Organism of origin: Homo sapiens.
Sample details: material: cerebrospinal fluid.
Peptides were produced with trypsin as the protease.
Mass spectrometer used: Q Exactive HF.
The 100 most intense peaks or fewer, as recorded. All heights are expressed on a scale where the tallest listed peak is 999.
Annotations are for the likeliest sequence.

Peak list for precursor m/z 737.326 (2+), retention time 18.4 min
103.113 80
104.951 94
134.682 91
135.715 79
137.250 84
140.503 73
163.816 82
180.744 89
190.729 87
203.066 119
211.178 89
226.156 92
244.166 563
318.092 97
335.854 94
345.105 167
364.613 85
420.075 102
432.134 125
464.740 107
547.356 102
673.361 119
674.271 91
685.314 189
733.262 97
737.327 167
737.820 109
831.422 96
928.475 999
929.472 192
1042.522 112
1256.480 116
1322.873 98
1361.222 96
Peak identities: 203.066 -> a2; 226.156 -> y2-H2O; 244.166 -> y2; 345.105 -> b3; 432.134 -> b4; 464.740 -> y9++; 737.327 -> parent++; 831.422 -> y8; 928.475 -> y9; 929.472 -> y9 M+1; 1042.522 -> y10
Candidates:
1. DDNSNPGGKTDEPK (prob. 0.90)
Modifications: none; Calculated monoisotopic mass: 1472.6379 Da; Backbone bonds with an ion: 5 of 13; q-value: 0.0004; Protein: Secretogranin-3 (SCG3, Q8WXD2); Precursor neutral mass: 1472.637 Da; Order taken from the database: D1-N3, G7-E12, P13-K14